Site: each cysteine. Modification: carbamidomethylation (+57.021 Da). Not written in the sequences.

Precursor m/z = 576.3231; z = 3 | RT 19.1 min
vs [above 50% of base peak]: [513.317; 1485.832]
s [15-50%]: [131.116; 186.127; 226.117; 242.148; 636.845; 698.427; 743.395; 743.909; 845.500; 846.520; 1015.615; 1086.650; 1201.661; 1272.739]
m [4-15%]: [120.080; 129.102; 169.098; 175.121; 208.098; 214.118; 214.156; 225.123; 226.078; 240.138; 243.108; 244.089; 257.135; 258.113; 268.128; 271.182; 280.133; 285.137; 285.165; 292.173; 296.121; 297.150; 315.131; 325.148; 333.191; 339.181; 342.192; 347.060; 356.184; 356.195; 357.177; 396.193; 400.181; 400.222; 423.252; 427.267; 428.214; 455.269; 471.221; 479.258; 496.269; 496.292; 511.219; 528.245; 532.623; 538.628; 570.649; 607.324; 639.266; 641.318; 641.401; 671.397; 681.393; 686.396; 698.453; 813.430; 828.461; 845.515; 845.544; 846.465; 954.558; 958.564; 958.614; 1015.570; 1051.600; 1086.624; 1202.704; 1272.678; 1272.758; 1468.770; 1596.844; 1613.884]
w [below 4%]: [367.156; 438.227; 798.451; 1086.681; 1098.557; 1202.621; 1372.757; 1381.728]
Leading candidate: LQNVADAGIFGKPQLR (confident)
Modifications: none; Chemical formula: C77H127N23O22; Calculated monoisotopic mass: 1725.9526 Da; Mass error: -3.0 ppm; Intensity explained: 54%; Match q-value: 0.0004
Fragment ions:
immonium F	120.080
y1	175.121
internal NV	214.118
a2	214.156
b2-NH3	225.123
internal PQ	226.117
b2	242.148
internal QN	243.108
internal ADAG	315.131
internal FGK	333.191
b3	356.195
internal VADA	357.177
y7^2	423.252
a4	427.267
b4-NH3	438.227
b4	455.269
y4-NH3	496.292
y4	513.317
p-NH3^3	570.649
y12^2	636.845
b6	641.318
y5	641.401
y6-NH3	681.393
y13^2	686.396
y6	698.427
y15-H2O^2	798.451
y7-NH3	828.461
y7	845.500
y9	1015.615
y10	1086.650
y11	1201.661
y14-NH3	1468.770
y14	1485.832
y15-NH3	1596.844
y15	1613.884

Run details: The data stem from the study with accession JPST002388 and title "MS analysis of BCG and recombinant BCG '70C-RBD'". The enzyme used for digestion was trypsin. Acquisition was done on TripleTOF 5600.